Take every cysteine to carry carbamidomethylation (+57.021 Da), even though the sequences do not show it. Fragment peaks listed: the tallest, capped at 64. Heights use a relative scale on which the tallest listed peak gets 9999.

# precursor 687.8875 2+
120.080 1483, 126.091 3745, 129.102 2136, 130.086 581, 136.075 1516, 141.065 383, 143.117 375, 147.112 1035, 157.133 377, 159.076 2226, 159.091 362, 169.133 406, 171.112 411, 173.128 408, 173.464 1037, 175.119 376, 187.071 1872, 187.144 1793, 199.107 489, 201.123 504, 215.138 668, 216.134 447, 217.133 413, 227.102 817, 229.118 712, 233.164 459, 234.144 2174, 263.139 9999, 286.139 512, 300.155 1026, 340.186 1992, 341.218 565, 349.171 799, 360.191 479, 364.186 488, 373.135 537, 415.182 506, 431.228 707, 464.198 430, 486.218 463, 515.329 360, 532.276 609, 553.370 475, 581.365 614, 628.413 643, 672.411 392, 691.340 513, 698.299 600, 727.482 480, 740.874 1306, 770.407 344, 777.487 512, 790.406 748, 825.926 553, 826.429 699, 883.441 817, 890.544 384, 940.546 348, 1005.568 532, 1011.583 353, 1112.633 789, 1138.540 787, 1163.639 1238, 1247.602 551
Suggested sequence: KIPEIPVYATPF
Estimated probability: 0.75
Other possibilities: none found
Fragment ions:
263.139 y2
364.186 y3
581.365 b5
777.487 b7
940.546 b8
1011.583 b9
1112.633 b10
553.370 a5
340.186 internal IPE
360.191 internal PVY
431.228 internal PVYA
532.276 internal PVYAT
120.080 imm F
136.075 imm Y

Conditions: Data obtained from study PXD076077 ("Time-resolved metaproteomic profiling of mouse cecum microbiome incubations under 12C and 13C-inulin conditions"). Proteins were subjected to digestion with trypsin. Measured on Orbitrap Fusion (HCD).